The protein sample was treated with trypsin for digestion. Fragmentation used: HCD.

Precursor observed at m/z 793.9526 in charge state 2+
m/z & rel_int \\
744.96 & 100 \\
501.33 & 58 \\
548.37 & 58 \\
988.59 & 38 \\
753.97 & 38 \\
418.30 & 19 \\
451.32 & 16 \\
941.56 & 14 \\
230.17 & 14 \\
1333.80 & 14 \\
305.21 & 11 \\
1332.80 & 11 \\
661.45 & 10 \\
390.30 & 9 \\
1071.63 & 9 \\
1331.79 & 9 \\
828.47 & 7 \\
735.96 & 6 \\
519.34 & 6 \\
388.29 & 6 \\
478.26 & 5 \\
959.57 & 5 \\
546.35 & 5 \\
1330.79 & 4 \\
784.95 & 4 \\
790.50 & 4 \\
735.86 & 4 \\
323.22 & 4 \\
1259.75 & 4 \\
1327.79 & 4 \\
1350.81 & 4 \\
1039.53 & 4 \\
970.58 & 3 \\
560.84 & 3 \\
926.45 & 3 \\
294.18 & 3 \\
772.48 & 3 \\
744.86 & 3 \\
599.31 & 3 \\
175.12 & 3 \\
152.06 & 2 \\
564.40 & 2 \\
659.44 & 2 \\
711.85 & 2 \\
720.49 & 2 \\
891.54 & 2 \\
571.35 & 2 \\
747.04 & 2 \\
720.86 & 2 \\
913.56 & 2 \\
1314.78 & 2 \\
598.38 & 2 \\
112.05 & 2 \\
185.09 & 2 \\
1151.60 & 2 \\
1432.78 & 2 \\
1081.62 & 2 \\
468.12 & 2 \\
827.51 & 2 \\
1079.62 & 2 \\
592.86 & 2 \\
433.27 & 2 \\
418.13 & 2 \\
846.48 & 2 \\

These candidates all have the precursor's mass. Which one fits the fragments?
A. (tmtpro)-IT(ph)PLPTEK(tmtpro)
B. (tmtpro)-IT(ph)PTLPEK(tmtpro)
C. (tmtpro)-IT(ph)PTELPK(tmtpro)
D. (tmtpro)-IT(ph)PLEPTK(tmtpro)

(C)
Per candidate, the matched b and y ions number 5 for A, 6 for B, 10 for C and 5 for D.

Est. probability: 0.99
Annotated peaks:
305.21,intact tag
390.30,a1
418.30,b1
451.32,y1
501.33,b2-H3PO4
548.37,y2
598.38,b3-H3PO4
599.31,b2
661.45,y3
744.96,precursor-H3PO4 2+
772.48,y4-H2O
784.95,precursor-H2O 2+
790.50,y4
828.47,b5-H3PO4
891.54,y5
926.45,b5
941.56,b6-H3PO4
970.58,y6-H2O
988.59,y6
1039.53,b6
1071.63,y7-H3PO4
1151.60,y7-H2O